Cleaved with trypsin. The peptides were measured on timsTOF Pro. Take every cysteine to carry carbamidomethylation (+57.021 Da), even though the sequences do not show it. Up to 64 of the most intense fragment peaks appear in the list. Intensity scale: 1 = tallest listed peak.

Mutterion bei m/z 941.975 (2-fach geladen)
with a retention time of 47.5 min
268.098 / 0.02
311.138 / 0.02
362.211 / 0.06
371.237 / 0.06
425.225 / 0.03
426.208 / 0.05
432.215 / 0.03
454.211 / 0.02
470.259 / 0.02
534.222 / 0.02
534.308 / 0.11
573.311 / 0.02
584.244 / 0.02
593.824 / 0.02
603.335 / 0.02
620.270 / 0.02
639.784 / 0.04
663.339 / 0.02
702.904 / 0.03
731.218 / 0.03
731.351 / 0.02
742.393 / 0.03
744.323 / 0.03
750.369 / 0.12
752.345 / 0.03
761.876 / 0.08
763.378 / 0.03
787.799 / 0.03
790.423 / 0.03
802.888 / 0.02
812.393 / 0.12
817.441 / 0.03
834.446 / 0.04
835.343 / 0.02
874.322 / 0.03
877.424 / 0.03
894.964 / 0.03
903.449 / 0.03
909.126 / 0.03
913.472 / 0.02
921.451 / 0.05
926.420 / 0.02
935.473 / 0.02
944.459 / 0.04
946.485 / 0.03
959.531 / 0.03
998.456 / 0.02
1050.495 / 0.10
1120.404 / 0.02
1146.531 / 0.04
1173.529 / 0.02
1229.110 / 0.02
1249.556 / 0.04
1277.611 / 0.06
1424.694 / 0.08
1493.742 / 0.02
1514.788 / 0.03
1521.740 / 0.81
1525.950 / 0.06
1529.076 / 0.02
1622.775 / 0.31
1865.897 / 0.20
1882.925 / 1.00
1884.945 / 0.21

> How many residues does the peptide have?
It contains 16 residues.

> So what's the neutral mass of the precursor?
In daltons, 1881.935, from (m/z − 1.00728) × 2.

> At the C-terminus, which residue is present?
Arginine (R)

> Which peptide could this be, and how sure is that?
FITPFNIEGNSEYVPR (prob. 0.99)

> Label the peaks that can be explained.
b3 362.211
y3 371.237
y4 534.308
y5 663.339
y6 750.369
y14-H2O++ 802.888
y8-H2O 903.449
y8 921.451
y9 1050.495
y10-NH3 1146.531
y11 1277.611
y12 1424.694
y13 1521.740
y14 1622.775

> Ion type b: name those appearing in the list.
b3.

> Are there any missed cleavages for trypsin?
Missed sites: 0.

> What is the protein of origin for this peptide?
Outer membrane protein assembly factor BamA (SAMN05444388_11393, A0A1M5UC54), residues 430 to 445 (shared; other genes: 1).